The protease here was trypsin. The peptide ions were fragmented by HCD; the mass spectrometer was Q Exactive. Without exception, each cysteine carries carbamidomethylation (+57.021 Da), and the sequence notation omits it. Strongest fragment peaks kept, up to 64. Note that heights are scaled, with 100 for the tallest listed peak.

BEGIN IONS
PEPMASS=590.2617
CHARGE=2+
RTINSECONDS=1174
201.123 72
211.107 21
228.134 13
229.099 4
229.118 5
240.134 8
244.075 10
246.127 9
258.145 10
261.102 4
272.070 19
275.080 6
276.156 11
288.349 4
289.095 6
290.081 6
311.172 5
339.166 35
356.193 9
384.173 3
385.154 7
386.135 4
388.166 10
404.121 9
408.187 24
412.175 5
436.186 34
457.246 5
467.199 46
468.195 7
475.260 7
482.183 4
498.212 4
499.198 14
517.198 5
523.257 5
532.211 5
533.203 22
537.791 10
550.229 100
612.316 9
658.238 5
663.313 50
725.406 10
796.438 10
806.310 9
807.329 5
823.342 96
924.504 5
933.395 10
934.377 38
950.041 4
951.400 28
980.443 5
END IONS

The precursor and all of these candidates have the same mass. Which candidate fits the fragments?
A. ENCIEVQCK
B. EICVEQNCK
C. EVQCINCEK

Which one? C, EVQCINCEK. Matched b and y ions: 3 for A, 0 for B and 8 for C.

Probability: 99%
Peak identities:
  276.156 y(2)+
  436.186 y(3)+
  550.229 y(4)+
  663.313 y(5)+
  823.342 y(6)+
  412.175 y(6)++
  951.400 y(7)+
  229.118 b(2)+
  258.145 y(2)-H2O+
  533.203 y(4)-NH3+
  806.310 y(6)-NH3+
  933.395 y(7)-H2O+
  934.377 y(7)-NH3+
  467.199 y(7)-H2O++
  211.107 b(2)-H2O+
  339.166 b(3)-H2O+
  499.198 b(4)-H2O+
  201.123 a(2)+
  228.134 VQ internal
  261.102 QC-CO internal
  272.070 CE-H2O internal
  275.080 NC internal
  289.095 QC internal
  290.081 CE internal
  388.166 VQC internal
  404.121 NCE internal